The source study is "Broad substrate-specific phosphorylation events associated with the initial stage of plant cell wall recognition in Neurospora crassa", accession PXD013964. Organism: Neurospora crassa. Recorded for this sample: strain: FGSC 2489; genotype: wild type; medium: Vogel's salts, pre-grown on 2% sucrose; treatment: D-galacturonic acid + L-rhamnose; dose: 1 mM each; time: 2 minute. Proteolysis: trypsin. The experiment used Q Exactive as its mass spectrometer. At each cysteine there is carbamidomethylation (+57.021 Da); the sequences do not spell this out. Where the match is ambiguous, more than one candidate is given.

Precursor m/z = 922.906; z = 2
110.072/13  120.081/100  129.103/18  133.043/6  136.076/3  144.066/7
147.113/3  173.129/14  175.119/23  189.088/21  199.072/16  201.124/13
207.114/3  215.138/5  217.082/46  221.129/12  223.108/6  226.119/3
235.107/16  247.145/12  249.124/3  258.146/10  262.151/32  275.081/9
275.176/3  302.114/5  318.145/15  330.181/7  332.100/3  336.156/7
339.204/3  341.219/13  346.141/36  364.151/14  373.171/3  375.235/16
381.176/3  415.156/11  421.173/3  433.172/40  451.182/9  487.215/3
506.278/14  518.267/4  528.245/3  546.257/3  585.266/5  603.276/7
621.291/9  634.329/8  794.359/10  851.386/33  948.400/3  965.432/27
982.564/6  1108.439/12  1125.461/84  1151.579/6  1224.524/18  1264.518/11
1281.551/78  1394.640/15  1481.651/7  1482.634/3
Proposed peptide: DTFSLGVCNGCQMLSR
Estimated confidence: 0.99
PTMs: only the fixed ones | Intensity explained: 82% | Source protein: Phosphoribosylformylglycinamidine synthase (NCU08685, Q7S8V0)
Marked peaks: 175.119 y1 +R, 262.151 y2 +S, 375.235 y3 +L, 506.278 y4 +M, 634.329 y5 +Q, 794.359 y6 +C, 851.386 y7 +G, 965.432 y8 +N, 1125.461 y9 +C, 1224.524 y10 +V, 1281.551 y11 +G, 1394.640 y12 +L, 1481.651 y13 +S, 217.082 b2 +DT, 364.151 b3 +F, 451.182 b4 +S, 621.291 b6 +LG, 948.400 y8-NH3, 1108.439 y9-NH3, 1264.518 y11-NH3, 199.072 b2-H2O, 346.141 b3-H2O, 433.172 b4-H2O, 546.257 b5-H2O, 603.276 b6-H2O, 189.088 a2, 336.156 a3, 173.129 int. SL-CO, 201.124 int. SL, 207.114 int. FS-CO, 221.129 int. TF-CO, 235.107 int. FS, 249.124 int. TF, 258.146 int. SLG, 275.081 int. CN, 332.100 int. CNG, 120.081 imm F, 133.043 imm C(cam)